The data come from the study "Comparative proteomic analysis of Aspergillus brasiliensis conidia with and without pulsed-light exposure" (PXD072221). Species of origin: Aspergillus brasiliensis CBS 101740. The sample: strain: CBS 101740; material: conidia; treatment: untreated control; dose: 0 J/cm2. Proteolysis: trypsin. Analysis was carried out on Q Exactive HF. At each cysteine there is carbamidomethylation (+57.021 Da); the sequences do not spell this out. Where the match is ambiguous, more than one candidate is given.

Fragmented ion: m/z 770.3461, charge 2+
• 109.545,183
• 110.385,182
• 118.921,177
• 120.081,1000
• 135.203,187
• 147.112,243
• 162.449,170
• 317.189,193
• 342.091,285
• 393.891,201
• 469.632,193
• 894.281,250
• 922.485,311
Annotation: y1 +K at 147.112, y8 at 922.485, b3 +[Gln->pyro-Glu]-QDD at 342.091, imm. F at 120.081
Peptide call: [Gln->pyro-Glu]-QDDFEFDILDATK (confidence 0.90)
Molecular formula: C69H98N14O26
Theoretical neutral mass: 1538.6777 Da
Share of listed intensity explained: 51%
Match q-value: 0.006
From protein: Catalase (ASPBRDRAFT_130627, A0A1L9UD77)
Protein positions: 311-323
Order not shown by the fragments: Q1-D3, F4-E5, F6-T12